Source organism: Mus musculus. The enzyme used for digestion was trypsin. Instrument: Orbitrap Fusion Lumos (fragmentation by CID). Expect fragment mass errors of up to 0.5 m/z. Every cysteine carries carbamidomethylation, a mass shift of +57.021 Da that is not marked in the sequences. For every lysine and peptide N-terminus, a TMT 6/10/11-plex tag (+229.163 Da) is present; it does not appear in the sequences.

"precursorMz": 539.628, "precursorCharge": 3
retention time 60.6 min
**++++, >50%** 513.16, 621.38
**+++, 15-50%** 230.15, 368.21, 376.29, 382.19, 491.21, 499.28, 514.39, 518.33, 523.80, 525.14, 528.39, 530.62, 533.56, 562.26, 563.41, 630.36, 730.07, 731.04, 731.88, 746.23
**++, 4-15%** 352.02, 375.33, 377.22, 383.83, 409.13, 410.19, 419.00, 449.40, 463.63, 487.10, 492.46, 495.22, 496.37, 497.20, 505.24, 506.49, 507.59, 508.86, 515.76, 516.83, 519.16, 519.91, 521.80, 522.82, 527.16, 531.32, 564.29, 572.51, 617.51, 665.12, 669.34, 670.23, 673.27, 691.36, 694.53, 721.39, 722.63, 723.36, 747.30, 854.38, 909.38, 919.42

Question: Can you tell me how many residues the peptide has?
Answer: 9 residues in total.

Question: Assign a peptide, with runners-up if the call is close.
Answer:
1. RTFEYEADK	confident, 99%

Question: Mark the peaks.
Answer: 376.29 y_1 | 377.22 y_1 M+1 | 382.19 b_4^2 | 463.63 b_5^2 | 487.10 b_2 | 491.21 y_2 | 528.39 b_6^2 | 562.26 y_3 | 621.38 b_8^2 | 673.27 y_4-H2O | 691.36 y_4 | 854.38 y_5 | 909.38 b_5-NH3

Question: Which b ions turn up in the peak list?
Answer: b2, b4, b5, b6 and b8.

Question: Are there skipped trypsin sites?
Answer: 1, namely after R1.

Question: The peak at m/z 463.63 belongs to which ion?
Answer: Ion b_5^2 is the peak at m/z 463.63: the first 5 residues (RTFEY), charge 2+.